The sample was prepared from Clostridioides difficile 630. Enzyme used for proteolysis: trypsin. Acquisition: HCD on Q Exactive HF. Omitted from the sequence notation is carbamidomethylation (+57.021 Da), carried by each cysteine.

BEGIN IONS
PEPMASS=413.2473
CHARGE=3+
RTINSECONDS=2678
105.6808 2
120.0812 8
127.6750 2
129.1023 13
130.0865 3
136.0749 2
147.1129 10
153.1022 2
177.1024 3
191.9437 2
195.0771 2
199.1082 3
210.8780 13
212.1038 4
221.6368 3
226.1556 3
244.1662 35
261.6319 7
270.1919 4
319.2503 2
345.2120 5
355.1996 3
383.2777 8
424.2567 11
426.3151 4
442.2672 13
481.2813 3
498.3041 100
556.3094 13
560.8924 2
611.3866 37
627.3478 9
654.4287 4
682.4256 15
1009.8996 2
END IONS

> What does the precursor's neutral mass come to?
1236.720 Da, from (m/z − 1.00728) × 3.

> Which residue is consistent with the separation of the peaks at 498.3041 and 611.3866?
Delta = 113.0825; match: leucine or isoleucine (L/I) (residue mass 113.0841).

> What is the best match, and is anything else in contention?
RLIDIANPTPK
ID confidence: secure, 99%
Competing matches: -

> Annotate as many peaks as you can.
129.10 [y1-H2O], 130.09 [y1-NH3], 147.11 [y1], 199.11 [internal PT], 212.10 [internal NP], 221.64 [y4^2], 226.16 [y2-H2O], 244.17 [y2], 270.19 [b2], 345.21 [y3], 383.28 [b3], 424.26 [y4-H2O], 442.27 [y4], 481.28 [b4-NH3], 498.30 [b4], 556.31 [y5], 611.39 [b5], 627.35 [y6], 654.43 [a6], 682.43 [b6]

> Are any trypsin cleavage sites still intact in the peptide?
1 left uncut: after R1.

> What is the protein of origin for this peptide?
Small ribosomal subunit protein uS10 (rpsJ, Q18CF6), residues 73 to 83.